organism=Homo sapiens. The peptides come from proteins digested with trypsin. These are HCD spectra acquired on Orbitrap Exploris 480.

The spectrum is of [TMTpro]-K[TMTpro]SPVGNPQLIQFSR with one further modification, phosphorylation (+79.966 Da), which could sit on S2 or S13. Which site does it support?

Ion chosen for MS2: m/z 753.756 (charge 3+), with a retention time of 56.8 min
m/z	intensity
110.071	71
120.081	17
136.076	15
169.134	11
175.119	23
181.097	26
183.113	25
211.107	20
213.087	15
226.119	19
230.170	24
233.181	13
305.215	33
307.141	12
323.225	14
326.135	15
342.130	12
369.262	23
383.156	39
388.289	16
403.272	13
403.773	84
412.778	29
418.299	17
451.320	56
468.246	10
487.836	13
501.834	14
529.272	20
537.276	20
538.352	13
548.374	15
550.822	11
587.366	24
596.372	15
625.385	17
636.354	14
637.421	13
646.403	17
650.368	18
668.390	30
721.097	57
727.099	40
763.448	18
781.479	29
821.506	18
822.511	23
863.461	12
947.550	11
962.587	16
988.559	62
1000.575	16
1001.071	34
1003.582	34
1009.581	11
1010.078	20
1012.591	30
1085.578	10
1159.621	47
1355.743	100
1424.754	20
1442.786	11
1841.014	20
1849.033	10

With the modification at S2, the peptide reads [TMTpro]-K[TMTpro]S[Phospho]PVGNPQLIQFSR. Ion evidence (y8 at 988.559, y10 at 1159.621 and y12 at 1355.743) fits S2, not S13.

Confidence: firm
What each peak is: 120.08 immonium F, 175.12 y1, 305.22 intact tag, 369.26 b1^2, 403.77 b2-H3PO4^2, 501.83 b4-H3PO4^2, 537.28 y4, 550.82 b4^2, 587.37 b6-H3PO4^2, 636.35 b6^2, 650.37 y5, 721.10 precursor-H3PO4^3, 763.45 y6, 988.56 y8, 1085.58 y9-NH3, 1159.62 y10, 1355.74 y12, 1424.75 y13-H3PO4